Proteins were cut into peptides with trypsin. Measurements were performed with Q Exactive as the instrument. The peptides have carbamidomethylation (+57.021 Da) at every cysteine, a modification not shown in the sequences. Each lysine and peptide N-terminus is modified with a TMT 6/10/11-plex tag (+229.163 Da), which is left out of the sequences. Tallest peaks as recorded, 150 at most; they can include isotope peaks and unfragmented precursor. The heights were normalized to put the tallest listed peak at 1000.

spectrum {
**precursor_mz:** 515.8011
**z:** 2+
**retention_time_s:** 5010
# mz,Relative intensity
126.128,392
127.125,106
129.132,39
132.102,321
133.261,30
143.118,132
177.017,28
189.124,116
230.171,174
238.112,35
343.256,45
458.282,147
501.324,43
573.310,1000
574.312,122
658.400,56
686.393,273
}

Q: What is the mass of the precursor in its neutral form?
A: M = (m/z − 1.00728) × 2 = 1029.588 Da.

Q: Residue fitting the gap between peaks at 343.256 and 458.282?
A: The residue matching the gap of 115.026 is aspartate (D), residue mass 115.027.

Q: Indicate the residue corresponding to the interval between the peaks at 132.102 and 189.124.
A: The residue matching the gap of 57.022 is glycine (G), residue mass 57.021.

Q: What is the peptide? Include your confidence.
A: IDDLVGGL, 0.99

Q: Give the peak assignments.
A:
126.128,tag reporter
127.125,tag reporter
129.132,tag reporter
132.102,y1
189.124,y2
230.171,whole tag
343.256,b1
458.282,b2
573.310,b3
574.312,b3 M+1
658.400,a4
686.393,b4

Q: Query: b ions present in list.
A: b1, b2, b3 and b4.